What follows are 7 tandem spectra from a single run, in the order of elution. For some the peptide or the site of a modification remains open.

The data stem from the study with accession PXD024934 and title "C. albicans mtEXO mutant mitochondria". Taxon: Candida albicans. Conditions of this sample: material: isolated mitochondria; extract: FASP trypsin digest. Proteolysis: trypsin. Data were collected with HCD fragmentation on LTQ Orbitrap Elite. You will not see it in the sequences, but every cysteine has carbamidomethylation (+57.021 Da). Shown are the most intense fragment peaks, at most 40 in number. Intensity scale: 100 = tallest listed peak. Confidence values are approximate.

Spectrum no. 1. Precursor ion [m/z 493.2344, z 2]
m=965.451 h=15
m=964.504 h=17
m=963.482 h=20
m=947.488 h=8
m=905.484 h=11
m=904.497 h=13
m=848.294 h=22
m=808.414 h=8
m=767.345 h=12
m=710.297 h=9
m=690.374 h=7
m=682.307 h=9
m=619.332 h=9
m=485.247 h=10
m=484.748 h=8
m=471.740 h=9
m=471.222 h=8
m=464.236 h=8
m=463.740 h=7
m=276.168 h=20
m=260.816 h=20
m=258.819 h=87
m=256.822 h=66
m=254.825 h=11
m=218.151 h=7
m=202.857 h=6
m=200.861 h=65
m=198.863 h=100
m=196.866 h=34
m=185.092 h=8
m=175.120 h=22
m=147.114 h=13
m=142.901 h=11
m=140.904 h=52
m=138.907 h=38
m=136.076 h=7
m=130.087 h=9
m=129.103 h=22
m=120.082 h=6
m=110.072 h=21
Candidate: SGEITAETR + a sodium ion in place of a proton (+21.982 Da) (site open) (confidence 0.40); else something else (confidence 0.60)
Interpreted peaks:
m/z 175.120: y1
m/z 276.168: y2
m/z 682.307: a7
m/z 690.374: y6
m/z 710.297: b7

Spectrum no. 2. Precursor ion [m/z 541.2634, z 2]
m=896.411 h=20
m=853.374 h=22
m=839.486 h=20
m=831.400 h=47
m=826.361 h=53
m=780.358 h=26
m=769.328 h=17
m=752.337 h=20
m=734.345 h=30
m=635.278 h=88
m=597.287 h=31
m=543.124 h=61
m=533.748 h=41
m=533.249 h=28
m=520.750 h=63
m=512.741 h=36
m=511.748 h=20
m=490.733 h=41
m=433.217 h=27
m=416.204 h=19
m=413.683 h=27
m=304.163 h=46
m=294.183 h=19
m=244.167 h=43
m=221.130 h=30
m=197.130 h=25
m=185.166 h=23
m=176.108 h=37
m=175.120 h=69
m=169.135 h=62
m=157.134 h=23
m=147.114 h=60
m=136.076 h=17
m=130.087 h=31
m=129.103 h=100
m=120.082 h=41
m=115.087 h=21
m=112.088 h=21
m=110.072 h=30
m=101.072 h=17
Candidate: AALGGDGHNNR (confidence 0.80); else something else (confidence 0.20)
Interpreted peaks:
m/z 110.072: imm. H
m/z 112.088: imm. R-NH3
m/z 115.087: a2
m/z 175.120: y1
m/z 413.683: y8++
m/z 597.287: y5
m/z 826.361: y8

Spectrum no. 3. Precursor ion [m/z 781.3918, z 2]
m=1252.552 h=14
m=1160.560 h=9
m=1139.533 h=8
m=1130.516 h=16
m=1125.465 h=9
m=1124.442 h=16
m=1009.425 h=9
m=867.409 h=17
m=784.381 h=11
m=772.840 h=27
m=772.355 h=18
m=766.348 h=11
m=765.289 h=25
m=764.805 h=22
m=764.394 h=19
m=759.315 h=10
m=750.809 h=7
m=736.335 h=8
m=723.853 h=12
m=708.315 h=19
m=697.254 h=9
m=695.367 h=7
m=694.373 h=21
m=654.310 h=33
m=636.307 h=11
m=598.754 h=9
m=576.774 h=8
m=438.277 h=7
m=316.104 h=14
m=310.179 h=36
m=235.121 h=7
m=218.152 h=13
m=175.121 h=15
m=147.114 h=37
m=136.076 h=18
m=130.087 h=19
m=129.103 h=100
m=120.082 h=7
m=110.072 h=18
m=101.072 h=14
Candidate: KFESTHHPFTMAK at M+1 (confidence 0.65); else something else (confidence 0.35)
Interpreted peaks:
m/z 110.072: imm. H
m/z 120.082: imm. F
m/z 129.103: y1-H2O
m/z 130.087: y1-NH3
m/z 147.114: y1
m/z 218.152: y2
m/z 708.315: y12-NH3++
m/z 867.409: b7
m/z 1139.533: y10-NH3

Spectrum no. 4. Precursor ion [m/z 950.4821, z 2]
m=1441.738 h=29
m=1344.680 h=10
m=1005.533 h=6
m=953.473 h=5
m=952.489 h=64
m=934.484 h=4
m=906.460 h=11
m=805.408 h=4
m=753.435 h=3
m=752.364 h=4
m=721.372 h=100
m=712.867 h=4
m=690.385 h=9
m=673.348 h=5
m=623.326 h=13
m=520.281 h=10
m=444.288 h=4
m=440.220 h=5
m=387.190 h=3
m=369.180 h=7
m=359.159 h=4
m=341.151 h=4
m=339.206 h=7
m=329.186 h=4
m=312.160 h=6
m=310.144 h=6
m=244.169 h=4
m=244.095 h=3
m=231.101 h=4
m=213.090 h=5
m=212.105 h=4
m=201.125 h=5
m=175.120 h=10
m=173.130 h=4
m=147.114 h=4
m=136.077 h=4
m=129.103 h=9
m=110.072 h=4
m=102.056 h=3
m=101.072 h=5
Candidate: ETVGAPPNQVTDSETVVR at M+1 (confidence 0.99)
Interpreted peaks:
m/z 101.072: imm. Q
m/z 102.056: a1
m/z 173.130: internal TV-CO
m/z 175.120: y1
m/z 201.125: internal TV
m/z 212.105: internal PN
m/z 213.090: b2-H2O
m/z 231.101: b2
m/z 312.160: b3-H2O
m/z 329.186: internal QVT
m/z 369.180: b4-H2O
m/z 387.190: b4
m/z 440.220: b5-H2O
m/z 673.348: y6-NH3
m/z 690.385: y6
m/z 712.867: y13-NH3++
m/z 721.372: y13++
m/z 805.408: y7
m/z 906.460: y8
m/z 1005.533: y9
m/z 1344.680: y12
m/z 1441.738: y13

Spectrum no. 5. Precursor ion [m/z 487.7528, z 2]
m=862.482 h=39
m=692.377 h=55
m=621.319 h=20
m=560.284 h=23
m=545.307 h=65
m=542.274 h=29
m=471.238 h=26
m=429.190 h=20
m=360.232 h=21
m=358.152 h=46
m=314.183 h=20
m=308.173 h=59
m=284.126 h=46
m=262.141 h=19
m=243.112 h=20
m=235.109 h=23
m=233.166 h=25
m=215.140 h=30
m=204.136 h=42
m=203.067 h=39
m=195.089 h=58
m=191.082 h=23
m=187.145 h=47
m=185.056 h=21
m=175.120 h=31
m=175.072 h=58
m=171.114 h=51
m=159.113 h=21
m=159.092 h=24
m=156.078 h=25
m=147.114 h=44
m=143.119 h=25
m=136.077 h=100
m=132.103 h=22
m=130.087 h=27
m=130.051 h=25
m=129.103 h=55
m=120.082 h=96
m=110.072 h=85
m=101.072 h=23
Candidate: DSVIGHYAL (confidence 0.65); else something else (confidence 0.35)
Interpreted peaks:
m/z 110.072: imm. H
m/z 132.103: y1
m/z 136.077: imm. Y
m/z 175.072: a2
m/z 185.056: b2-H2O
m/z 203.067: b2
m/z 284.126: b3-H2O
m/z 308.173: internal IGH
m/z 358.152: internal GHY
m/z 429.190: internal GHYA
m/z 471.238: internal IGHY
m/z 560.284: y5

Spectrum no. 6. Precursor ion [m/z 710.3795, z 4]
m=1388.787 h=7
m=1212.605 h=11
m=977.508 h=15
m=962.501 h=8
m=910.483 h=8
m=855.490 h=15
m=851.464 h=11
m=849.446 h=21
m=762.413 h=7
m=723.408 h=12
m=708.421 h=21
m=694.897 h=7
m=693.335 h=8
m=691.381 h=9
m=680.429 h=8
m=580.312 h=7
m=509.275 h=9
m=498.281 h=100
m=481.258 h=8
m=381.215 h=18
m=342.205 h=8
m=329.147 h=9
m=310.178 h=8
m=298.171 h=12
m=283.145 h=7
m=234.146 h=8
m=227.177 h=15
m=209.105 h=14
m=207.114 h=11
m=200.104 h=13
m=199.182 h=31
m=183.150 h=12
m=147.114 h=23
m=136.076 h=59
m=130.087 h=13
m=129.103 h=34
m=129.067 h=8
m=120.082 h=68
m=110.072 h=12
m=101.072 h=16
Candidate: RGLGNPLFYNESTPIKLEEVAQFSK at M+1 (confidence 0.90)
Interpreted peaks:
m/z 101.072: imm. Q
m/z 120.082: imm. F
m/z 129.103: y1-H2O
m/z 130.087: y1-NH3
m/z 136.076: imm. Y
m/z 147.114: y1
m/z 200.104: internal AQ
m/z 234.146: y2
m/z 298.171: b6++
m/z 381.215: y3
m/z 481.258: b5-NH3
m/z 498.281: b5
m/z 509.275: y4
m/z 580.312: y5
m/z 680.429: a7
m/z 694.897: y12++
m/z 708.421: b7
m/z 855.490: b8
m/z 910.483: y16++
m/z 1388.787: y12

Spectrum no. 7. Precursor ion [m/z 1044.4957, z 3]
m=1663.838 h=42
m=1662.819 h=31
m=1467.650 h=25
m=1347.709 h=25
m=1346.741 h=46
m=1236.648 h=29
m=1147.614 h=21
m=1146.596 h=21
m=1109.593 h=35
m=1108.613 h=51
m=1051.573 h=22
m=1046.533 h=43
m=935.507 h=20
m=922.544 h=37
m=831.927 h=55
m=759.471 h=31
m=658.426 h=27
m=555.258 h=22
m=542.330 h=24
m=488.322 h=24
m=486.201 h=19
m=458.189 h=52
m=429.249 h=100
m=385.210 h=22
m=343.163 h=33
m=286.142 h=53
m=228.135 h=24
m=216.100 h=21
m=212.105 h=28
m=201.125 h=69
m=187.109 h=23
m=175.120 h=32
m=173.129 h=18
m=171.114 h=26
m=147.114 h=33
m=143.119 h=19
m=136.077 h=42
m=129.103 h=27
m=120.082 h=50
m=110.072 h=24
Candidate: DLNDITGFDGTTSMPNSGAQGEYTGLSLIR at M+1 (confidence 0.75); else DLNDITGFDGTTSMPN[Deamidated]SGAQGEYTGLSLIR (confidence 0.15)
Interpreted peaks, taking the likeliest candidate:
m/z 120.082: imm. F
m/z 136.077: imm. Y
m/z 143.119: internal GL-CO
m/z 171.114: internal GL
m/z 175.120: y1
m/z 201.125: a2
m/z 212.105: internal PN
m/z 216.100: internal SGA
m/z 228.135: internal LN
m/z 343.163: b3
m/z 458.189: b4
m/z 488.322: y4
m/z 658.426: y6
m/z 759.471: y7
m/z 831.927: y16++
m/z 922.544: y8
m/z 1051.573: y9
m/z 1108.613: y10
m/z 1236.648: y11
m/z 1347.709: y13-NH3
m/z 1662.819: y16